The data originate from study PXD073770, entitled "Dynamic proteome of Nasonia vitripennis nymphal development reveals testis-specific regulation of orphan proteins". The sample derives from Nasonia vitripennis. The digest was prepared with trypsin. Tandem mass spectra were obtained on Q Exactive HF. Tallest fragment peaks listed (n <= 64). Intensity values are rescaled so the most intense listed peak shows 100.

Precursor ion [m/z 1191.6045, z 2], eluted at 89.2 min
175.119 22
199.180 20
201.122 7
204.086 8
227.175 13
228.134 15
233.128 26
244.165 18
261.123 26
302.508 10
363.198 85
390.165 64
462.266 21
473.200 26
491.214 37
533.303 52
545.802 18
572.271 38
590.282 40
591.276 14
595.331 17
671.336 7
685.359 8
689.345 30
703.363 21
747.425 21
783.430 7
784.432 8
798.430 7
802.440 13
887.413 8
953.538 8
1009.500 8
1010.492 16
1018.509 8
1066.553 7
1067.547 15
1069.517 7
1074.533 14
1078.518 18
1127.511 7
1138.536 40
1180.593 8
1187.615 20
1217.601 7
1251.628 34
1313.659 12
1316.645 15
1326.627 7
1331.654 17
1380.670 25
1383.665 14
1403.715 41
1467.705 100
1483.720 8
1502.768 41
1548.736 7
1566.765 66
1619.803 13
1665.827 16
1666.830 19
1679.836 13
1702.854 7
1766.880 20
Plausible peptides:
1) LIPYETVVSELEM(+15.99)DTIAVSTR (99%)
Modifications: oxidation on M13; Theoretical neutral mass: 2381.2036 Da; Mass error: -3.8 ppm; Cleavages seen: 14 of 20; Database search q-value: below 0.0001; Source protein: Presequence protease, mitochondrial (100120144, A0A7M7G4T9); Species: Nasonia vitripennis; Order not shown by the fragments: P3-E5, M13-D14, T15-I16, S19-T20
Fragment assignments:
175.12 → y1
363.20 → y3
462.27 → y4
533.30 → y5
747.43 → y7
1009.50 → y9
1138.54 → y10
1251.63 → y11
1380.67 → y12
1467.71 → y13
1566.77 → y14
1665.83 → y15
1766.88 → y16
1078.52 → y19^2+
227.18 → b2
1074.53 → y10-CH4SO
1548.74 → y14-H2O
1069.52 → y19-H2O^2+
798.43 → b7-H2O
1502.77 → b13-H2O
199.18 → a2
201.12 → int TV
233.13 → int PY-CO
261.12 → int PY
390.17 → int PYE
491.21 → int PYET
590.28 → int PYETV
689.35 → int PYETVV
1666.83 → y15 isotope